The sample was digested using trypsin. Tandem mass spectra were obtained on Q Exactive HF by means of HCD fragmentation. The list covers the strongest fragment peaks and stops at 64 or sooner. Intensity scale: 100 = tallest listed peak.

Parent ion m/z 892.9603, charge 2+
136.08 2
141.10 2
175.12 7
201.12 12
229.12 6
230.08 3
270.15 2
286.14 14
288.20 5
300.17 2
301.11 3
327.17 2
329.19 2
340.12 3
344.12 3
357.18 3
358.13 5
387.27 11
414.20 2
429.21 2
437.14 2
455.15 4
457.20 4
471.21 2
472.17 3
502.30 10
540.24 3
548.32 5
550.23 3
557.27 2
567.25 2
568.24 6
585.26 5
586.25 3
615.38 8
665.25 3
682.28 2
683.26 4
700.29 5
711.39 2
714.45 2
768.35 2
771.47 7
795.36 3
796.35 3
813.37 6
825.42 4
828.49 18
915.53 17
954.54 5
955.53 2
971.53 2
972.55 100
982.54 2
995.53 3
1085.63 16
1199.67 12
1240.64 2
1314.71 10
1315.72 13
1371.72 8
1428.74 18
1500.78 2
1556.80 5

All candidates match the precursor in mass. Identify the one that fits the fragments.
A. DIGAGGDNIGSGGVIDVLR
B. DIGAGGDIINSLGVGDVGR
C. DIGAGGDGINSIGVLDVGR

Candidate A.

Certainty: very strong, 99%
Peak identities: 175.12 y1, 201.12 a2, 229.12 b2, 230.08 internal-DN, 286.14 b3, 288.20 y2, 301.11 internal-AGGD, 344.12 internal-GGDN, 357.18 b4, 387.27 y3, 414.20 b5, 471.21 b6, 502.30 y4, 568.24 b7-H2O, 586.25 b7, 615.38 y5, 682.28 b8-H2O, 683.26 b8-NH3, 700.29 b8, 714.45 y6, 771.47 y7, 795.36 b9-H2O, 796.35 b9-NH3, 813.37 b9, 828.49 y8, 915.53 y9, 954.54 y10-H2O, 972.55 y10, 1085.63 y11, 1199.67 y12, 1314.71 y13, 1315.72 y13 13C, 1371.72 y14, 1428.74 y15, 1556.80 y17